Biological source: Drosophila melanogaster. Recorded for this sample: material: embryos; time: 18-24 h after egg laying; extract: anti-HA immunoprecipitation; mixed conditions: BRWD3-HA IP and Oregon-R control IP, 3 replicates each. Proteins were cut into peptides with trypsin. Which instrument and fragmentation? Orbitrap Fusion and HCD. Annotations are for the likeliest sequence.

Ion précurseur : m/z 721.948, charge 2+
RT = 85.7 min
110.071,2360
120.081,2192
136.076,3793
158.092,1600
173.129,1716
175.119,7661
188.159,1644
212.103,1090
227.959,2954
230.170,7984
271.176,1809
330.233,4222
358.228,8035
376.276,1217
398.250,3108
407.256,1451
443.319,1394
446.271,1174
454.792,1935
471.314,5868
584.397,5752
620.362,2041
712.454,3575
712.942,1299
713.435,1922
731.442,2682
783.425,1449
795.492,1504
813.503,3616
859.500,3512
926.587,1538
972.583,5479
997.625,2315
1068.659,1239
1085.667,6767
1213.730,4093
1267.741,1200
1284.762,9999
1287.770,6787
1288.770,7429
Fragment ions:
m/z 158.092: y1-NH3
m/z 175.119: y1
m/z 230.170: whole tag
m/z 271.176: y2-NH3
m/z 330.233: a1
m/z 358.228: b1
m/z 443.319: a2
m/z 446.271: y4
m/z 471.314: b2
m/z 584.397: b3
m/z 712.454: b4
m/z 712.942: prec-H2O^2+
m/z 713.435: prec-NH3^2+
m/z 731.442: y7
m/z 795.492: b5-H2O
m/z 813.503: b5
m/z 859.500: y8
m/z 926.587: b6
m/z 972.583: y9
m/z 997.625: b7
m/z 1068.659: b8
m/z 1085.667: y10
Top candidate: (+229.16)-QLIQTLAASIR - secure
Mods: a TMT 6/10/11-plex tag on the N-terminus
Calculated mass: 1441.8820 Da
Intensity explained: 59%
Observed mass: 1441.881 Da